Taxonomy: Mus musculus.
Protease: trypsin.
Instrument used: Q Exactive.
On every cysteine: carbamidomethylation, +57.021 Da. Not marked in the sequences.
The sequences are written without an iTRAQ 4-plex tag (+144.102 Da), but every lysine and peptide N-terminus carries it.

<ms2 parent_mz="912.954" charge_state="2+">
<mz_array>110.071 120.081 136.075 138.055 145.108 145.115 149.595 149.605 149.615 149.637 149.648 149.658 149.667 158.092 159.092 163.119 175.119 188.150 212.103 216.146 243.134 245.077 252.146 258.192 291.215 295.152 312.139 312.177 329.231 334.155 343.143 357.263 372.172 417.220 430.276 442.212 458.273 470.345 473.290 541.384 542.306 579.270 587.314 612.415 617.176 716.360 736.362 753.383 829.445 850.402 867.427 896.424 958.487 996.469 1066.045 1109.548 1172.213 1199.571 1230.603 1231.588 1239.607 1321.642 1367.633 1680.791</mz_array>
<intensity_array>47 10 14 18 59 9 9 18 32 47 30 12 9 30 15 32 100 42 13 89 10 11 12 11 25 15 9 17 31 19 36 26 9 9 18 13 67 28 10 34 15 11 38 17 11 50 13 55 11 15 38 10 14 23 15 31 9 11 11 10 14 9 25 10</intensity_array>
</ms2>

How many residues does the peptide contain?
Its length is 14 residues.

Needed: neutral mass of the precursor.
In daltons, 1823.893, from (m/z − 1.00728) × 2.

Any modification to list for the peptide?
No modification to report.

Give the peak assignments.
y1 175.12, b1 216.15, b3 458.27, intact tag 145.11, y6 753.38, b5 716.36, imm. H 110.07, a1 188.15, y7 867.43, b4 587.31, NPM internal 343.14, y9 1109.55, b2 329.23, y1-NH3 158.09, y11 1367.63, y8 996.47, a3 430.28, y2 312.18, y7-NH3 850.40, y2-NH3 295.15, b7 958.49, NP internal 212.10, y6-NH3 736.36, PMNV internal 442.21, b6 829.45, PMNVH internal 579.27, LE internal 243.13

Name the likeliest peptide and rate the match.
  ALEEELENPMNVHR, probability 99%

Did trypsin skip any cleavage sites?
The peptide contains none.